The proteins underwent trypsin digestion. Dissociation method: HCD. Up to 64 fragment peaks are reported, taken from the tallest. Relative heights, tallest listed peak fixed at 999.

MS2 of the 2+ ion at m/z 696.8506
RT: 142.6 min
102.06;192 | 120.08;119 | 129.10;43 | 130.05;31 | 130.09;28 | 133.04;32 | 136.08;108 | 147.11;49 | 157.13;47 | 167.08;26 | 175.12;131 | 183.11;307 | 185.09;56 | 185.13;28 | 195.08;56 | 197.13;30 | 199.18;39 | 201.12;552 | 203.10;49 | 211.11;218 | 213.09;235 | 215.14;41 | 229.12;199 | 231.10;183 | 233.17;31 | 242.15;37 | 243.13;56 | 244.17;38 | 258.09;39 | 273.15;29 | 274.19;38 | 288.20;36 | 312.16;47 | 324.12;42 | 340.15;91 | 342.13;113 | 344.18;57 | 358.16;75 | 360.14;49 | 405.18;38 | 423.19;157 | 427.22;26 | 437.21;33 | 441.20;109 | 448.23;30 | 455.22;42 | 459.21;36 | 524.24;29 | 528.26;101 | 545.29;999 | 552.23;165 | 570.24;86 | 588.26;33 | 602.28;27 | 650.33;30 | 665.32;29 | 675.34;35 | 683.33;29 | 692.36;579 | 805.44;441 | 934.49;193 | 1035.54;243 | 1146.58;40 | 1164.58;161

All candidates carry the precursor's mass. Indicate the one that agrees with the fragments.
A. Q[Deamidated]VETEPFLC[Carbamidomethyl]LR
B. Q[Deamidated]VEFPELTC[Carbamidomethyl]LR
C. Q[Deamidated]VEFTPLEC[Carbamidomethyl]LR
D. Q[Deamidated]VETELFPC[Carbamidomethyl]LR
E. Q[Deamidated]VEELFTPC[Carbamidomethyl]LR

D
Matched b and y ions per candidate: 11 for A, 8 for B, 7 for C, 13 for D and 8 for E.

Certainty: 99%
Peak labels: 102.06: a1, 120.08: imm(F), 133.04: imm(C(cam)), 175.12: y1, 201.12: a2, 203.10: internal ET-CO, 211.11: b2-H2O, 213.09: internal ET-H2O, 215.14: internal EL-CO, 229.12: b2, 231.10: internal ET, 243.13: internal EL, 258.09: internal PC[Carbamidomethyl], 288.20: y2, 340.15: b3-H2O, 342.13: internal ETE-H2O, 344.18: internal TEL, 358.16: b3, 360.14: internal ETE, 441.20: b4-H2O, 448.23: y3, 459.21: b4, 528.26: y4-NH3, 545.29: y4, 570.24: b5-H2O, 588.26: b5, 675.34: y5-NH3, 683.33: b6-H2O, 692.36: y5, 805.44: y6, 934.49: y7, 1035.54: y8, 1146.58: y9-H2O, 1164.58: y9